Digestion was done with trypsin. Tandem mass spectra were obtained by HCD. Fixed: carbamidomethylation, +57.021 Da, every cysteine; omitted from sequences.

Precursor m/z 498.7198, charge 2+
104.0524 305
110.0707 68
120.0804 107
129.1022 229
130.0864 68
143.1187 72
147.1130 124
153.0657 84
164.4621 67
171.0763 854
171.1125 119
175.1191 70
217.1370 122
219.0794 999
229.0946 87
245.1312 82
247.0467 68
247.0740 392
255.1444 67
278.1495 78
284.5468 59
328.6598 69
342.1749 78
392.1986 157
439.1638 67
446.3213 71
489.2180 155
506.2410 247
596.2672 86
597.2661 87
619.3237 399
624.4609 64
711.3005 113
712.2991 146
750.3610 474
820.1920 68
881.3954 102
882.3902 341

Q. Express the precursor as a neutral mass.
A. 995.425 Da, which is the difference m/z − 1.00728 multiplied by 2.

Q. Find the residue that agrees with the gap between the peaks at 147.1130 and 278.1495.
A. Peak-to-peak difference 131.0365; matches methionine (M), residue mass 131.0405.

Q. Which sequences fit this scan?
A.
  DMMINNMK (prob. 99%)

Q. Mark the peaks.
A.
a2	219.0794
y6	750.3610
y5	619.3237
b2	247.0740
imm(M)	104.0524
y4	506.2410
y1-H2O	129.1022
y3	392.1986
y4-NH3	489.2180
y1	147.1130
int. MI-CO	217.1370
y7	881.3954
int. NN	229.0946
int. MI	245.1312
int. INN	342.1749
y2	278.1495
y1-NH3	130.0864

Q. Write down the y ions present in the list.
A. y1, y2, y3, y4, y5, y6 and y7.

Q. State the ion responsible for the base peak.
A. m/z 219.0794: a2, the first 2 residues (DM), charge 1+, minus CO.